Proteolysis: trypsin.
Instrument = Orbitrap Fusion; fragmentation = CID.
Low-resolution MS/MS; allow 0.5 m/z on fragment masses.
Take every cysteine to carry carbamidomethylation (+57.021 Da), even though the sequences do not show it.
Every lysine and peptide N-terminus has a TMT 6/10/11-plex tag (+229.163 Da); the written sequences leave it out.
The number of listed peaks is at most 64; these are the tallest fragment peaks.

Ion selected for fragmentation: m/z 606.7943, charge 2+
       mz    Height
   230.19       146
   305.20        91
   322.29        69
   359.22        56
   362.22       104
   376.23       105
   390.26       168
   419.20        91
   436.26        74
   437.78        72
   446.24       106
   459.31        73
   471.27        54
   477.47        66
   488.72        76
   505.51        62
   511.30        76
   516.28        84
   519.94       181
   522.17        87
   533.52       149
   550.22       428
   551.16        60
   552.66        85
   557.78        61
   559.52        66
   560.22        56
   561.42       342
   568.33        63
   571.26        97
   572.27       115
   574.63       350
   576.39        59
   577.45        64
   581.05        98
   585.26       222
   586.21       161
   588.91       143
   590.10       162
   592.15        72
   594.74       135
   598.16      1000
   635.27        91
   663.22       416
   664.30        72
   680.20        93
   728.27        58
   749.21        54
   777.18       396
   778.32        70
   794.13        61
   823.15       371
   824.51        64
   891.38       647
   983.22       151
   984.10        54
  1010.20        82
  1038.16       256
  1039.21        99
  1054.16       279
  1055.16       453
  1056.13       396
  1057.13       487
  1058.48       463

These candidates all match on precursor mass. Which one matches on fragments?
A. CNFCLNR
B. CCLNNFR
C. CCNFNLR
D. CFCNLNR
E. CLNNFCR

Option B, CCLNNFR.

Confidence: 99%
Interpreted peaks:
- 322.29: y2
- 362.22: a1
- 390.26: b1
- 419.20: y3-NH3
- 436.26: y3
- 522.17: a2
- 550.22: y4 or b2
- 598.16: prec-H2O++
- 635.27: a3
- 663.22: y5 or b3
- 749.21: a4
- 777.18: b4
- 778.32: b4 iso1
- 823.15: y6
- 891.38: b5
- 1038.16: b6
- 1039.21: b6 iso1